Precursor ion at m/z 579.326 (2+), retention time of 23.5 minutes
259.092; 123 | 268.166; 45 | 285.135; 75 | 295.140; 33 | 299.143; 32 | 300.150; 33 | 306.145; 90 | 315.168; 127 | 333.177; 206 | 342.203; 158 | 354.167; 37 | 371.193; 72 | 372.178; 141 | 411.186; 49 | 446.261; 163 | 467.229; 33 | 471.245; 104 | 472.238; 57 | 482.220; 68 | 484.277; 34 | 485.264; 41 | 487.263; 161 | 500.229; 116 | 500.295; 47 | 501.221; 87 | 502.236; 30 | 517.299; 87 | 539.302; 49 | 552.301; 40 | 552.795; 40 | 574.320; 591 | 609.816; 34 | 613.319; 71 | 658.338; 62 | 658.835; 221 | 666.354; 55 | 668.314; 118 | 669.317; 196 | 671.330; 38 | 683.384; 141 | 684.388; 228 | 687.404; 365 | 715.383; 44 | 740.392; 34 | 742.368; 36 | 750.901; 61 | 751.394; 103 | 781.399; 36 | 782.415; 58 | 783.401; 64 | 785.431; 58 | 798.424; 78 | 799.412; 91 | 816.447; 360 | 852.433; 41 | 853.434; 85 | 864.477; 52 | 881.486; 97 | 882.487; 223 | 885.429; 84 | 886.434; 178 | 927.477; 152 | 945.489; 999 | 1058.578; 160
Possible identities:
* VLEELGAIEGK	near certain, 99%
Calculated mass: 1156.6340 Da; Intensity explained: 51%; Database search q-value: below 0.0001; Protein match: ATP-dependent helicase HrpA (hrpA, Q1D7J3); Organism: Myxococcus xanthus; Stretches of unproven order: E9-K11
Ion assignments:
259.092	internal-EE
315.168	y3-H2O
333.177	y3
342.203	b3
354.167	internal-LEE-H2O
371.193	internal-ELGA
372.178	internal-LEE
446.261	y4
471.245	b4
485.264	internal-LEEL
517.299	y5
574.320	y6
687.404	y7
816.447	y8
927.477	y9-H2O
945.489	y9
1058.578	y10
Another precursor seems to contribute: HSGAFPALAPTPVPGASR, charge 3, m/z 578.31; its peaks: y5 487.263, b5 500.229, b7 668.314, y7 683.384, b8 781.399, b9 852.433, y9 881.486

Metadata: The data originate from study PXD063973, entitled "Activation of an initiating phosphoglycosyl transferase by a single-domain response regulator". Sample species: Myxococcus xanthus DK 1622. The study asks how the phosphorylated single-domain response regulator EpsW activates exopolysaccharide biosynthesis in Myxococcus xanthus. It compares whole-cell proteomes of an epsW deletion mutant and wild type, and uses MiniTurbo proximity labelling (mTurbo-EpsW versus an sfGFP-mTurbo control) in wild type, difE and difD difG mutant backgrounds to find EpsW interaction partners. The sample: strain: DK1622 background; material: cells. The protease used was trypsin. Spectra were recorded on Orbitrap Exploris 480 using HCD fragmentation.